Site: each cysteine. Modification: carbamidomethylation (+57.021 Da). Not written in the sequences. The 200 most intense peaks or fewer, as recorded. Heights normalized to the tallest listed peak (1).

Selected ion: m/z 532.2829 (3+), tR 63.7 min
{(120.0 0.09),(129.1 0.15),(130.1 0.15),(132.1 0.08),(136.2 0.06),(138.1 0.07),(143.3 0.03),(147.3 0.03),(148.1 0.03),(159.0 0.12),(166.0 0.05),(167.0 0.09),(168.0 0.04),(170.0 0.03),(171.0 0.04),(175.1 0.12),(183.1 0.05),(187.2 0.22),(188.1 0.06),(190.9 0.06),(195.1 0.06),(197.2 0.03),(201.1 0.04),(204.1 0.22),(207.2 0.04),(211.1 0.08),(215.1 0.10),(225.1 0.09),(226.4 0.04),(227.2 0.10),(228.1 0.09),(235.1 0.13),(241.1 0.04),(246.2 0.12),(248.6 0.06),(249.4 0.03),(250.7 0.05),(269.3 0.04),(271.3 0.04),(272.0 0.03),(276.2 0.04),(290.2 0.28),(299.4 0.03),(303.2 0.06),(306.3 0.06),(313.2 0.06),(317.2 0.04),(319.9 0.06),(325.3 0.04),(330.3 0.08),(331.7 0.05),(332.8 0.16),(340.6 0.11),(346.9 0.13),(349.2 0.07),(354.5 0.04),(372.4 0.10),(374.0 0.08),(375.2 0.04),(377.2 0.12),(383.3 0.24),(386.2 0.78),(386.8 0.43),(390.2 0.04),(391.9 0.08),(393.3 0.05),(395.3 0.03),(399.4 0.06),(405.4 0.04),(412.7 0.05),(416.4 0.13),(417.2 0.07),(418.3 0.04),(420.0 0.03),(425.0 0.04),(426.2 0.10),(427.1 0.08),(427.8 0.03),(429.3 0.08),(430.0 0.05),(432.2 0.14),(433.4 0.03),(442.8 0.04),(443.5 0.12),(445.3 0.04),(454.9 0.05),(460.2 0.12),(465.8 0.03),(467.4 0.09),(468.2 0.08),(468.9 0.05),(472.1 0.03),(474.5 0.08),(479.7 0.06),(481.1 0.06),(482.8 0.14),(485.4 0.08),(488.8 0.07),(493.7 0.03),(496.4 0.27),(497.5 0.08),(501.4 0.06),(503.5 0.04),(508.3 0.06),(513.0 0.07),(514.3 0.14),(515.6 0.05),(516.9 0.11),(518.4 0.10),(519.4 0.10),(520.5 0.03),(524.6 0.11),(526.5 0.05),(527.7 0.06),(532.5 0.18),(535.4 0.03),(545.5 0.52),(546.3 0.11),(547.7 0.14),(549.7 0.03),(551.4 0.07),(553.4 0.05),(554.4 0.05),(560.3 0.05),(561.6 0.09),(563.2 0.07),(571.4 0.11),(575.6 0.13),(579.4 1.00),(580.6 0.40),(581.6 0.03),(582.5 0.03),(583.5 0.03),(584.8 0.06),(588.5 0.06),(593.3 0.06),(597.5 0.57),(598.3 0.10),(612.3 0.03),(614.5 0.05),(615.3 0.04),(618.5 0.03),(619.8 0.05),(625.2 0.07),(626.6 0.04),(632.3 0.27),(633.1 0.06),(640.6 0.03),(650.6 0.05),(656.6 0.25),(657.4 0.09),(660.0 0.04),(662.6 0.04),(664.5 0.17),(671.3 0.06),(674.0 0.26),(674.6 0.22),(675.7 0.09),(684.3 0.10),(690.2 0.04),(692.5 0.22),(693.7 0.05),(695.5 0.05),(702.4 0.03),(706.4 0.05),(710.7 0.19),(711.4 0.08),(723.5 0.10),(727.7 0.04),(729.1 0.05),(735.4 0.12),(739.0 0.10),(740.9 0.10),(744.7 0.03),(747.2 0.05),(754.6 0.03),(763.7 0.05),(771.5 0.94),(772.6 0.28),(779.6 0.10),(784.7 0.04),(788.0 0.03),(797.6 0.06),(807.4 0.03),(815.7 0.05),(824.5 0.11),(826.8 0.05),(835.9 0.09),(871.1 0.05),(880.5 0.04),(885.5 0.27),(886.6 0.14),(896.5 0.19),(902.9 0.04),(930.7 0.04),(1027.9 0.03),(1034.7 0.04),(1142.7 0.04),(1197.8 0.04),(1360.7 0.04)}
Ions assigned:
y1: 175.1
y2: 246.2
y3: 432.2
y4: 545.5
y5: 674.6
y6: 771.5
y7: 885.5
y7^2+: 443.5
b2: 225.1
b4: 383.3
b5: 496.4
b6: 597.5
b7: 710.7
b8: 824.5
b6-18: 579.4
b7-18: 692.5
b7-18^2+: 346.9
b5 isotope: 497.5
y4 isotope: 546.3
b6-18 isotope: 580.6
b6 isotope: 598.3
b7-18 isotope: 693.7
y6 isotope: 772.6
y7 isotope: 886.6
First choice: HSSAITLNPELWAR (confident)
Precursor error: +0.3 ppm
Residues whose order the peaks leave open: H1-S2, S3-A4

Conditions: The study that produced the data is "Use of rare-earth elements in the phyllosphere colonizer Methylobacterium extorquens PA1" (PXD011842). Derived from Methylorubrum extorquens PA1. The sample: strain: PA1; material: bacterial cells. Proteins were digested with trypsin. Spectra were acquired by HCD fragmentation; the instrument was Orbitrap Fusion. Fragment tolerance: 0.5 m/z.